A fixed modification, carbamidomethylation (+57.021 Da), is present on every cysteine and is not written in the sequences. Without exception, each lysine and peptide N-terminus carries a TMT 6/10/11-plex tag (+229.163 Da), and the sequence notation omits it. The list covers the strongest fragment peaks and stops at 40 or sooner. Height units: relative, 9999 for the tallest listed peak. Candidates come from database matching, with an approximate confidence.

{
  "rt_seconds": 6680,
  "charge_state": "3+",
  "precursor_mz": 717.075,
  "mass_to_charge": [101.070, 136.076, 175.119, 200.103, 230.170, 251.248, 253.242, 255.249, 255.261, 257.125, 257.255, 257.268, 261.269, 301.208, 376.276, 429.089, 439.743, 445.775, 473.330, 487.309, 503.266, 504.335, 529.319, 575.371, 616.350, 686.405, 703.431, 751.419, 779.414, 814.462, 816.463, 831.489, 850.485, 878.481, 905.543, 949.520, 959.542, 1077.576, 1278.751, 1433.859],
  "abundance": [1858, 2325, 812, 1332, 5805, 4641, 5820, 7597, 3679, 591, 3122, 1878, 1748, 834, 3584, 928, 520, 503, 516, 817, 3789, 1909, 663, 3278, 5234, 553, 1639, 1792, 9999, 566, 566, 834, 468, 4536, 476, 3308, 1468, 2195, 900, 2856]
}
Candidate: TGDLYVAQIGAQQAQK - 99%
Modified residues: only the fixed ones
Theoretical neutral mass: 2148.1945 Da
Intensity explained: 60%
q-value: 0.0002
Precursor neutral mass: 2148.203 Da
Fragment matches: 101.070 immonium Q, 136.076 immonium Y, 200.103 int(AQ), 230.170 tag ion, 257.125 int(QQ), 376.276 y1, 487.309 y2-NH3, 503.266 b3, 504.335 y2, 575.371 y3, 616.350 b4, 686.405 y4-NH3, 703.431 y4, 751.419 a5, 779.414 b5, 814.462 y5-NH3, 831.489 y5, 850.485 a6, 878.481 b6, 949.520 b7, 959.542 y7, 1077.576 b8

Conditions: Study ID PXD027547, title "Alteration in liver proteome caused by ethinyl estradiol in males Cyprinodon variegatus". Sample origin: Cyprinodon variegatus. Conditions of this sample: run type: fraction series; material: liver; sex: male; TMT mix: 5 ethinyl estradiol 100 ng/L pools and 5 solvent control (DMSO) pools; time: 7 days exposure. Enzymatic digestion was performed using trypsin. Measurements were performed with LTQ Orbitrap Elite as the instrument.